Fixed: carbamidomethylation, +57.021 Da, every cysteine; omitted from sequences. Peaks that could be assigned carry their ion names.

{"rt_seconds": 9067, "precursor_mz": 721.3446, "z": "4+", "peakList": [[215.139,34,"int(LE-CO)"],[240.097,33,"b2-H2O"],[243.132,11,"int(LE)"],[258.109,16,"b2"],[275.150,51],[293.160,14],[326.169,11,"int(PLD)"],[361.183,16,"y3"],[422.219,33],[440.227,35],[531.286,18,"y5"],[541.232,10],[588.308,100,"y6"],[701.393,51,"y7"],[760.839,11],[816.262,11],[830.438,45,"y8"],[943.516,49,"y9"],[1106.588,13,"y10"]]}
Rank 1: EQPLDEEM[Oxidation]KEAFQNAYLELGGLGER
Probability correct: 90%
PTMs: oxidation on M8
Formula: C124H192N32O45S
Theoretical neutral mass: 2881.3440 Da
Precursor mass error: +1.8 ppm
Taxon: Mus musculus
Observed mass: 2881.349 Da
Residues the ladder does not order: E1-Q2, P3-A15, G21-L22, G23-R25

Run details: The sample originates from Mus musculus. Sample details: material: whole brain lysate immunoprecipitate; treatment: anti-Gαo IP, GDP; dose: 100 µM nucleotide; extract: gel plug in-gel tryptic digest. Enzyme: trypsin. Spectra from Q Exactive Plus.